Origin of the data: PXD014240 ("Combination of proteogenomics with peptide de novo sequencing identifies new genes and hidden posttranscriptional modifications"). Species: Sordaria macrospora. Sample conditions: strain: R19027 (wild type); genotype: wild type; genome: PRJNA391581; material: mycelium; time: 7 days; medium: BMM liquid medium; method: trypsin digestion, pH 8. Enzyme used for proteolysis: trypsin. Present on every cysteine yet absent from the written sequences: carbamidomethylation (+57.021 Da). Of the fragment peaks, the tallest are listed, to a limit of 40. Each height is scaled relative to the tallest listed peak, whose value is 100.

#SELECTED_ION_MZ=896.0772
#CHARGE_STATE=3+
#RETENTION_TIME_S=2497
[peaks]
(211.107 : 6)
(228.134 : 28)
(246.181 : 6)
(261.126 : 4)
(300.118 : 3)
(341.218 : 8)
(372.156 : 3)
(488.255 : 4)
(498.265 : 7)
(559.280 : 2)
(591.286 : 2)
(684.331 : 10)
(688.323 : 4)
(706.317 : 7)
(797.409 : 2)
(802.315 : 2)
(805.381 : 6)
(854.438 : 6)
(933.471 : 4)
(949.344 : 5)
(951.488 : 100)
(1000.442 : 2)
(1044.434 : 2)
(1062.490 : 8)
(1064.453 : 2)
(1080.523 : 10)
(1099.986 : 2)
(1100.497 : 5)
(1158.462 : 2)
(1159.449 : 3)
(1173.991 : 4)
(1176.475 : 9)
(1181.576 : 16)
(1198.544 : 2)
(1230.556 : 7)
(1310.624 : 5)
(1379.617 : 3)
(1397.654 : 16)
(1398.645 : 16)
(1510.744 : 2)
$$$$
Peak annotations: b(2)-NH3 211.107; b(2) 228.134; y(2) 246.181; internal-LM(ox) 261.126; b(3) 341.218; b(4) 488.255; y(4) 498.265; b(5) 559.280; y(11)(2+) 591.286; y(6) 684.331; b(6) 688.323; y(7) 797.409; y(8) 854.438; y(9)-H2O 933.471; y(9) 951.488; b(10)-H2O 1044.434; y(20)(2+) 1064.453; y(10) 1080.523; y(21)(2+) 1099.986; b(11)-H2O 1158.462; b(11)-NH3 1159.449; b(11) 1176.475; y(11) 1181.576; y(12) 1310.624; y(13)-H2O 1379.617; y(13) 1397.654; y(14) 1510.744
Sequence: VQLM(ox)AEDDGSNISETEPGLGEHDVK (0.99)
Precursor mass error: +0.8 ppm
Explained intensity: 79%
From protein: protein-histidine N-methyltransferase (SMACR_00233, A0A8S9A5N7)